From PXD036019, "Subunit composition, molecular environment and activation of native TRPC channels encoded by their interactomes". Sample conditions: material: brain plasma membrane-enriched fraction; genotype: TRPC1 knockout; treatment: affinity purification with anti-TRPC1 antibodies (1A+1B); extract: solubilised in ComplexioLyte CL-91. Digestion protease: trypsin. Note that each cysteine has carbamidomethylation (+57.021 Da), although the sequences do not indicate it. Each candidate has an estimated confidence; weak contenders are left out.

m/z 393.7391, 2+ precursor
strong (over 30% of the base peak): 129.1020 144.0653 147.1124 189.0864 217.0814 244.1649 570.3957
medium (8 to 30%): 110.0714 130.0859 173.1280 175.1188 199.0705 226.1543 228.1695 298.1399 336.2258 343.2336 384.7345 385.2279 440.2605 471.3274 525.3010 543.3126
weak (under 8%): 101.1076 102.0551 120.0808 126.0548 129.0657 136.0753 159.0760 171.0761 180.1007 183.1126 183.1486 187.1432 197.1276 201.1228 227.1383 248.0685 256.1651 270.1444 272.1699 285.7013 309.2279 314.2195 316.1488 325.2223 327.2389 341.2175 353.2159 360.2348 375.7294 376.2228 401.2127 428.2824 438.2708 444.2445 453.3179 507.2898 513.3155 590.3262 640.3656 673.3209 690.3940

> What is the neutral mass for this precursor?
By the relation M = (m/z − 1.00728) × 2, M is 785.464 Da.

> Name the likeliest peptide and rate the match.
* DTVKVPK [firm]

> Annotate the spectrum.
101.11 [K immonium], 129.10 [y1-H2O], 130.09 [y1-NH3], 147.11 [y1], 173.13 [internal TV-CO], 183.11 [internal TV-H2O], 189.09 [a2], 197.13 [internal VP], 199.07 [b2-H2O], 201.12 [internal TV], 217.08 [b2], 226.15 [y2-H2O], 227.14 [y2-NH3], 228.17 [internal VK], 244.16 [y2], 285.70 [y5++], 298.14 [b3-H2O], 316.15 [b3], 325.22 [y3-H2O], 327.24 [internal VKV], 336.23 [y6++], 343.23 [y3], 384.73 [prec-H2O++], 385.23 [prec-NH3++], 428.28 [internal TVKV], 444.24 [b4], 453.32 [y4-H2O], 471.33 [y4], 525.30 [b5-H2O], 543.31 [b5], 570.40 [y5], 640.37 [b6]

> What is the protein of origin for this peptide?
Epsin-2 (Epn2, Q8CHU3, Mus musculus), residues 270 to 276 (other genes whose proteins hold it: 1).

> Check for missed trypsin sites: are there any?
1 missed, following K4.

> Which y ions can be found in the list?
y1, y2, y3, y4, y5 and y6.

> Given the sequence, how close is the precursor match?
Computed m/z 393.7396, giving -1.3 ppm error.